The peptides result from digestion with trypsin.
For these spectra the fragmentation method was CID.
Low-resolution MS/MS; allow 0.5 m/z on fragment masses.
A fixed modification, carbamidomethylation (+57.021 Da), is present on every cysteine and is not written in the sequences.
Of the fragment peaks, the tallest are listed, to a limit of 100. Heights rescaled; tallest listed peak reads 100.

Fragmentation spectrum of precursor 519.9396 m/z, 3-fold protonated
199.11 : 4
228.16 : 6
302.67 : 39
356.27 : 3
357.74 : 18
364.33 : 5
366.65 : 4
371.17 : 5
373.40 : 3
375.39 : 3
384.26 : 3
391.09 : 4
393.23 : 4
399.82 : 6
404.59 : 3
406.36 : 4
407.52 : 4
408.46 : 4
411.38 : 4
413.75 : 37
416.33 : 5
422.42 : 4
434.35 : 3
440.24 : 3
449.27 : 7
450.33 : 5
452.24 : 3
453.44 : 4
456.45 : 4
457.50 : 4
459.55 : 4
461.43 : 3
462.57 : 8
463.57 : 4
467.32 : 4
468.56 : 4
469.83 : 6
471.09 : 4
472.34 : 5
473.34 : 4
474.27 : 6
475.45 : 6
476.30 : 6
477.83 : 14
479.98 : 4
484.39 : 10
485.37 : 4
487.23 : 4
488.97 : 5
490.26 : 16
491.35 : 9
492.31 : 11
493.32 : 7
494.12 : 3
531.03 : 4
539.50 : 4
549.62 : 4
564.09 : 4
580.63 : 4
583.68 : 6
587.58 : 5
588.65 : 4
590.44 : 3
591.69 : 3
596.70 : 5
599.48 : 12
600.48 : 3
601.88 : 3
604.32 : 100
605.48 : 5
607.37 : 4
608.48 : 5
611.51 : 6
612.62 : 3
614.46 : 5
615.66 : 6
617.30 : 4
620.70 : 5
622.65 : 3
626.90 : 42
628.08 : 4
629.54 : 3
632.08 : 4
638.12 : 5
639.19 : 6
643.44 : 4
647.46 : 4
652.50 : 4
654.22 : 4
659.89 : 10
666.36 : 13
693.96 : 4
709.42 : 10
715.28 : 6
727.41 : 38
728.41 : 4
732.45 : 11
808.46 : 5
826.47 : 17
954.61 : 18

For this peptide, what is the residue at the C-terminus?
Arginine [R].

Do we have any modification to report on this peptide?
No, none.

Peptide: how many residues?
Number of residues: 16.

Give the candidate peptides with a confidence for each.
- LLESGGGLVQPGGSMR (99%)

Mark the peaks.
302.67: y6++; 356.27: b3; 393.23: y3; 413.75: b9++; 477.83: b10++; 490.26: y5-NH3; 492.31: y10-H2O++; 604.32: y6; 605.48: y6 M+1; 626.90: b14++; 666.36: y14++; 709.42: b8-H2O; 727.41: b8; 728.41: b8 M+1; 732.45: y7; 826.47: b9; 954.61: b10

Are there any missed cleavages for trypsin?
Count: 0.